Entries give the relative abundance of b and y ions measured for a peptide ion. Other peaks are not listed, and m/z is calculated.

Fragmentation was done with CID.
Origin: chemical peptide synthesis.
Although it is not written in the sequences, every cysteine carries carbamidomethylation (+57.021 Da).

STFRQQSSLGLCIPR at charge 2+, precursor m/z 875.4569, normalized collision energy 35
272.172 25 "y2+", 336.155 1 "b3+", 385.256 15 "y3+", 418.206 1 "b7++", 458.258 3 "y8++", 461.723 1 "b8++",
492.257 38 "b4+", 518.265 2 "b9++", 545.286 34 "y4+", 546.775 10 "b10++", 565.803 3 "y10++", 603.317 14 "b11++",
620.315 17 "b5+", 629.832 3 "y11++", 658.370 19 "y5+", 683.333 5 "b12++", 707.883 21 "y12++", 715.392 91 "y6+",
739.875 3 "b13++", 748.374 20 "b6+", 781.417 28 "y13++", 788.401 4 "b14++", 828.476 47 "y7+", 831.941 18 "y14++",
835.406 35 "b7+", 915.508 59 "y8+", 922.438 15 "b8+", 1002.540 100 "y9+", 1035.522 32 "b9+", 1092.543 27 "b10+",
1130.599 67 "y10+", 1205.627 40 "b11+", 1258.657 92 "y11+", 1365.658 30 "b12+", 1414.758 1 "y12+", 1478.742 59 "b13+",
1575.795 10 "b14+"

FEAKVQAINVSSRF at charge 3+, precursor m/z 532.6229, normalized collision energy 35
166.086 6 "y1+", 205.113 1 "y3++", 248.629 1 "y4++", 277.118 4 "b2+", 288.163 1 "b5++", 298.164 1 "y5++",
322.187 1 "y2+", 348.155 1 "b3+", 352.192 1 "b6++", 355.185 2 "y6++", 387.711 2 "b7++", 409.219 4 "y3+",
411.727 1 "y7++", 444.253 7 "b8++", 447.246 1 "y8++", 476.250 1 "b4+", 496.251 23 "y4+", 501.274 11 "b9++",
511.275 5 "y9++", 550.809 6 "b10++", 560.809 1 "y10++", 575.319 1 "b5+", 594.325 2 "b11++", 595.320 8 "y5+",
624.857 1 "y11++", 637.841 1 "b12++", 660.375 11 "y12++", 703.377 1 "b6+", 709.363 18 "y6+", 715.891 100 "b13++",
724.896 2 "y13++", 774.414 7 "b7+", 822.447 1 "y7+", 887.499 4 "b8+", 893.484 1 "y8+", 1001.541 1 "b9+",
1021.543 1 "y9+", 1100.610 1 "b10+", 1120.611 1 "y10+", 1187.642 1 "b11+"

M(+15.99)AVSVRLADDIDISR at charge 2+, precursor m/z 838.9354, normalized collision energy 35
262.151 1 "y2+", 318.148 1 "b3+", 375.235 43 "y3+", 387.221 1 "b7++", 405.180 1 "b4+", 417.204 1 "y7++",
452.722 1 "y8++", 490.262 3 "y4+", 504.249 1 "b5+", 509.264 1 "y9++", 537.766 1 "b10++", 587.315 2 "y10++",
594.308 1 "b11++", 603.346 67 "y5+", 636.849 3 "y11++", 651.822 2 "b12++", 660.350 2 "b6+", 680.365 2 "y12++",
708.364 1 "b13++", 718.373 100 "y6+", 729.899 2 "y13++", 751.880 1 "b14++", 765.418 5 "y14++", 773.434 2 "b7+",
833.400 1 "y7+", 844.471 1 "b8+", 904.437 5 "y8+", 959.498 59 "b9+", 1017.521 8 "y9+", 1074.525 42 "b10+",
1173.622 1 "y10+", 1187.609 3 "b11+", 1272.691 1 "y11+", 1302.636 31 "b12+", 1359.723 1 "y12+", 1415.720 2 "b13+",
1458.791 1 "y13+", 1502.752 3 "b14+"

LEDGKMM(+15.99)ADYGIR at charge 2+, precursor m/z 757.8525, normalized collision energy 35
243.134 1 "b2+", 288.203 1 "y2+", 345.224 6 "y3+", 347.680 1 "y6++", 358.161 5 "b3+", 411.180 1 "b7++",
415.182 4 "b4+", 421.197 1 "y7++", 486.717 1 "y8++", 504.212 1 "b9++", 508.288 100 "y4+", 543.277 10 "b5+",
550.765 7 "y9++", 579.276 48 "y10++", 614.255 1 "b11++", 623.315 11 "y5+", 636.789 63 "y11++", 670.797 3 "b12++",
674.318 17 "b6+", 694.352 26 "y6+", 701.310 12 "y12++", 821.353 5 "b7+", 841.387 21 "y7+", 892.390 4 "b8+",
972.428 47 "y8+", 1007.417 52 "b9+", 1100.523 2 "y9+", 1157.544 3 "y10+", 1170.481 3 "b10+", 1227.502 1 "b11+",
1272.571 5 "y11+", 1340.586 7 "b12+", 1401.614 1 "y12+"

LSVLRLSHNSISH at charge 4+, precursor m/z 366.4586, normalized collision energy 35
156.077 1 "y1+", 178.600 1 "y3++", 201.123 3 "b2+", 222.116 1 "y4++", 232.114 1 "y6+++", 243.109 1 "y2+",
279.138 1 "y5++", 285.192 1 "b5++", 298.819 1 "y8+++", 300.192 1 "b3+", 302.855 1 "b8+++", 340.870 2 "b9+++",
341.734 1 "b6++", 347.667 1 "y6++", 350.853 1 "y9+++", 356.193 1 "y3+", 369.880 1 "b10+++", 385.250 1 "b7++",
388.548 4 "y10+++", 391.183 1 "y7++", 407.575 1 "b11+++", 413.276 1 "b4+", 421.570 50 "y11+++", 436.586 1 "b12+++",
443.225 1 "y4+", 450.581 100 "y12+++", 510.801 1 "b9++", 525.776 1 "y9++", 554.317 1 "b10++", 557.268 1 "y5+",
569.377 1 "b5+", 582.318 1 "y10++", 610.859 1 "b11++", 631.852 1 "y11++", 654.375 1 "b12++", 682.461 1 "b6+",
694.327 1 "y6+", 769.493 1 "b7+", 781.359 1 "y7+"

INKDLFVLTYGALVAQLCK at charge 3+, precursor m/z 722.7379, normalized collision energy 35
228.134 1 "b2+", 236.132 1 "b4++", 307.143 26 "y2+", 310.165 1 "y5++", 356.229 2 "b3+", 366.208 1 "b6++",
415.742 1 "b7++", 416.241 3 "y7++", 420.228 29 "y3+", 451.760 1 "y8++", 471.256 2 "b4+", 472.284 2 "b8++",
480.271 2 "y9++", 522.808 2 "b9++", 548.286 90 "y4+", 561.802 4 "y10++", 584.340 7 "b5+", 604.340 6 "b10++",
619.323 100 "y5+", 632.850 4 "b11++", 668.369 30 "b12++", 668.868 30 "y12++", 718.392 3 "y6+", 718.403 3 "y13++",
731.409 8 "b6+", 774.445 16 "b14++", 791.937 1 "y14++", 809.964 52 "b15++", 830.477 22 "b7+", 831.476 33 "y7+",
848.479 1 "y15++", 902.513 14 "y8+", 943.561 11 "b8+", 959.534 33 "y9+", 970.040 2 "y17++", 1027.061 3 "y18++",
1044.609 5 "b9+", 1122.598 7 "y10+", 1207.672 2 "b10+", 1223.645 4 "y11+", 1264.694 1 "b11+", 1335.731 3 "b12+",
1336.729 2 "y12+", 1435.798 1 "y13+", 1448.815 1 "b13+", 1618.920 1 "b15+", 1746.979 1 "b16+"

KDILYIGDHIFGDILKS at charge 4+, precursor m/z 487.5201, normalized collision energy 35
174.118 1 "y3++", 179.110 1 "b3++", 230.660 1 "y4++", 234.145 1 "y2+", 235.652 1 "b4++", 244.129 1 "b2+",
288.174 1 "y5++", 316.684 1 "y6++", 317.184 4 "b5++", 347.229 13 "y3+", 352.522 1 "b9+++", 357.213 3 "b3+",
373.726 10 "b6++", 382.205 1 "y10+++", 390.217 1 "b10+++", 390.219 1 "y7++", 401.212 4 "y11+++", 402.237 4 "b7++",
438.907 50 "y12+++", 439.240 50 "b11+++", 446.761 1 "y8++", 458.247 2 "b12+++", 459.750 7 "b8++", 460.313 7 "y4+",
470.297 30 "b4+", 496.589 2 "b13+++", 515.290 1 "y9++", 528.280 1 "b9++", 530.956 1 "y14+++", 534.284 4 "b14+++",
571.979 1 "b15+++", 572.803 9 "y10++", 575.340 1 "y5+", 584.822 6 "b10++", 601.314 100 "y11++", 614.677 9 "b16+++",
633.361 64 "b5+", 657.856 66 "y12++", 658.356 66 "b11++", 686.867 2 "b12++", 739.388 12 "y13++", 744.380 36 "b13++",
746.445 3 "b6+", 779.430 1 "y7+", 795.930 1 "y14++", 800.922 3 "b14++", 803.466 1 "b7+", 857.464 3 "b15++",
892.514 1 "y8+", 918.493 1 "b8+", 921.512 1 "b16++", 1029.573 1 "y9+", 1055.552 1 "b9+", 1201.621 1 "y11+",
1315.704 1 "b11+"

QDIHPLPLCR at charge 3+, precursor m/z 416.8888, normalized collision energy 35
168.078 1 "y2++", 175.119 3 "y1+", 244.093 1 "b2+", 247.622 1 "b4++", 273.147 44 "y4++", 296.148 1 "b5++",
329.689 71 "y5++", 335.150 10 "y2+", 352.690 42 "b6++", 357.177 1 "b3+", 378.215 31 "y6++", 401.216 1 "b7++",
446.745 17 "y7++", 448.234 10 "y3+", 494.236 7 "b4+", 503.287 10 "y8++", 537.774 1 "b9++", 545.286 100 "y4+",
560.800 8 "y9++", 591.289 1 "b5+", 658.370 1 "y5+", 704.373 4 "b6+", 755.423 3 "y6+", 892.482 1 "y7+",
914.509 1 "b8+"

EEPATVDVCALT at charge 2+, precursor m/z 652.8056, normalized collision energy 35
233.150 2 "y2+", 259.092 35 "b2+", 304.187 6 "y3+", 356.145 6 "b3+", 427.182 16 "b4+", 464.217 52 "y4+",
528.230 24 "b5+", 563.286 40 "y5+", 627.298 90 "b6+", 678.313 100 "y6+", 742.325 25 "b7+", 777.381 63 "y7+",
841.394 33 "b8+", 878.429 43 "y8+", 949.466 2 "y9+", 1001.424 11 "b9+", 1046.519 42 "y10+", 1072.462 12 "b10+",
1175.561 3 "y11+", 1185.546 7 "b11+"

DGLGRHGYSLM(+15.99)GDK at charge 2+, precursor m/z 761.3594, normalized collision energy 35
262.140 1 "y2+", 286.140 1 "b3+", 319.161 3 "y3+", 343.161 1 "b4+", 347.175 1 "b7++", 415.192 1 "y7++",
428.707 1 "b8++", 443.702 1 "y8++", 466.197 2 "y4+", 472.223 1 "b9++", 499.262 5 "b5+", 512.232 1 "y9++",
579.281 2 "y5+", 590.282 3 "y10++", 602.282 4 "b11++", 618.793 8 "y11++", 630.793 6 "b12++", 636.321 5 "b6+",
666.313 8 "y6+", 675.335 4 "y12++", 688.307 47 "b13++", 693.343 3 "b7+", 703.846 100 "y13++", 829.376 2 "y7+",
856.406 7 "b8+", 886.398 4 "y8+", 943.438 3 "b9+", 1023.456 5 "y9+", 1056.522 7 "b10+", 1179.557 1 "y10+",
1203.557 3 "b11+", 1236.579 1 "y11+", 1260.579 1 "b12+", 1349.663 1 "y12+", 1375.606 2 "b13+"

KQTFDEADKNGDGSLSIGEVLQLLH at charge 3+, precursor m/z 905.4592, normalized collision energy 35
253.142 1 "b4++", 257.161 2 "b2+", 269.161 8 "y2+", 312.197 19 "y5++", 358.208 4 "b3+", 361.732 1 "y6++",
375.177 2 "b6++", 382.245 14 "y3+", 410.695 3 "b7++", 426.253 14 "y7++", 468.209 7 "b8++", 505.277 6 "b4+",
510.303 21 "y4+", 511.306 9 "y9++", 532.256 3 "b9++", 589.278 11 "b10++", 611.364 5 "y11++", 617.789 3 "b11++",
620.304 30 "b5+", 623.388 45 "y5+", 675.302 100 "b12++", 683.390 5 "y13++", 703.813 11 "b13++", 722.456 32 "y6+",
747.329 22 "b14++", 749.346 20 "b6+", 769.415 9 "y15++", 803.871 40 "b15++", 820.384 33 "b7+", 826.436 7 "y16++",
847.387 44 "b16++", 851.499 36 "y7+", 890.484 53 "y17++", 908.520 24 "y8+", 932.440 22 "b18++", 935.411 49 "b8+",
947.997 5 "y18++", 983.516 21 "y19++", 996.961 41 "b19++", 1021.604 55 "y9+", 1046.495 64 "b20++", 1048.037 44 "y20++",
1063.505 15 "b9+", 1103.037 21 "b21++", 1105.550 23 "y21++", 1108.636 92 "y10+", 1167.066 26 "b22++", 1177.548 8 "b10+",
1179.085 9 "y22++", 1221.720 30 "y11+", 1223.608 65 "b23++", 1229.608 60 "y23++", 1234.570 5 "b11+", 1293.638 30 "y24++",
1308.752 6 "y12+", 1349.597 9 "b12+", 1365.774 46 "y13+", 1406.618 2 "b13+", 1480.801 5 "y14+", 1493.650 3 "b14+",
1537.822 6 "y15+", 1606.734 4 "b15+", 1651.865 3 "y16+", 1693.766 1 "b16+", 1779.960 1 "y17+", 1806.850 1 "b17+",
1894.987 1 "y18+"

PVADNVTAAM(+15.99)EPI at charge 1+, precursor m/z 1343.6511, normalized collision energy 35
383.193 3 "b4+", 497.235 3 "b5+", 505.233 1 "y4+", 576.270 1 "y5+", 596.304 10 "b6+", 647.307 1 "y6+",
697.352 7 "b7+", 748.355 8 "y7+", 768.389 12 "b8+", 839.426 15 "b9+", 847.423 2 "y8+", 961.466 5 "y9+",
986.461 16 "b10+", 1076.493 1 "y10+", 1115.504 100 "b11+", 1147.530 2 "y11+", 1212.557 5 "b12+", 1246.598 1 "y12+"